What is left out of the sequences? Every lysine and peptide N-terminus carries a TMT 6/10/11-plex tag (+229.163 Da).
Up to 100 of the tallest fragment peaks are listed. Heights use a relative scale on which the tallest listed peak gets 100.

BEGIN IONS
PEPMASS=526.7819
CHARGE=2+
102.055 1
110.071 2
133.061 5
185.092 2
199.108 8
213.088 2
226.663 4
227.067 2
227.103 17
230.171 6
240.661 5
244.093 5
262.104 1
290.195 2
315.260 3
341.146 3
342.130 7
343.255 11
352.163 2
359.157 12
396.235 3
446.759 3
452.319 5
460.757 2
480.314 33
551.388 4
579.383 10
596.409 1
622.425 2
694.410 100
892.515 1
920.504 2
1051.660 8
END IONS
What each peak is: 133.061 -> y(1), 262.104 -> y(2), 359.157 -> y(3), 343.255 -> b(1), 480.314 -> b(2), 579.383 -> b(3), 694.410 -> b(4), 396.235 -> b(5)++, 920.504 -> b(6), 460.757 -> b(6)++, 244.093 -> y(2)-H2O, 341.146 -> y(3)-H2O, 342.130 -> y(3)-NH3, 315.260 -> a(1), 452.319 -> a(2), 551.388 -> a(3), 892.515 -> a(6), 185.092 -> int DP-CO, 199.108 -> int PE-CO, 213.088 -> int DP, 227.103 -> int PE, 352.163 -> int HVD, 102.055 -> imm. E, 110.071 -> imm. H, 230.171 -> intact tag
Peptide matches:
- LHVDPEN | 0.99
Calculated mass: 1051.5501 Da
Intensity explained: 90%
Termini: one end was not made by the enzyme
Residues whose order the peaks leave open: none

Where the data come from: The specimen is from Mus musculus. Experimental condition: strain: C57BL/6J background; material: liver; tmt channels: wild type and ob/ob mouse livers. Digestion was done with trypsin. Acquired on Orbitrap Fusion Lumos. Fragment peaks have been charge-reduced to 1+ wherever their charge could be determined.